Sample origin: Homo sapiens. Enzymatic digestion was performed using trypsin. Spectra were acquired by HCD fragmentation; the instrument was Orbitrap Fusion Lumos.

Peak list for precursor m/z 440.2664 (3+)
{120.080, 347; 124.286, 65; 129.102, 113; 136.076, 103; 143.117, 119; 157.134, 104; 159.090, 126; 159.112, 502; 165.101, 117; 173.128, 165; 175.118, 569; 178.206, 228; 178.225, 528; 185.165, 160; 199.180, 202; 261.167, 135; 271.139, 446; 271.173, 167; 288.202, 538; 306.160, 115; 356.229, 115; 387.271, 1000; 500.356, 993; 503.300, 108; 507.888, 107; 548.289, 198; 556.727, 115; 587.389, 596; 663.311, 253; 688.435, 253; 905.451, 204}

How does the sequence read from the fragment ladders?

Precursor m/z 440.2664 at 3+ works out to 1317.777 Da neutral mass.

y ladder, starting at 19.018 for water plus a proton, read from the C-terminus:
y1 175.118: +156.100 = R
y2 288.202: +113.084 = L/I
y3 387.271: +99.069 = V
y4 500.356: +113.085 = L/I
y5 587.389: +87.033 = S
y6 688.435: +101.046 = T
The gap from the last y ion to the whole peptide (MH+) is 630.35, which corresponds to residues left unassigned

b ladder as read from the N-terminus, with a proton (1.007) as the base:
b(n) 356.229: +355.222 = residues left unassigned
b(n) 503.300: +147.071 = F

From b 503.300, y 688.435 and the neutral mass: 128.06 = Q

Result: {355.222}FQTSLVLR, incomplete where a mass is shown. Each L may be isoleucine.

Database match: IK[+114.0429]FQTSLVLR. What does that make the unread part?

The gap of 355.222 is IK[+114.0429], calculated 355.222.
Whole peptide: calculated 1317.777 Da, measured 1317.777.

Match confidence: 0.99
Peak assignments: 120.080 [immonium F]; 175.118 [y1]; 271.173 [y2-NH3]; 288.202 [y2]; 356.229 [b2]; 387.271 [y3]; 500.356 [y4]; 503.300 [b3]; 587.389 [y5]; 688.435 [y6]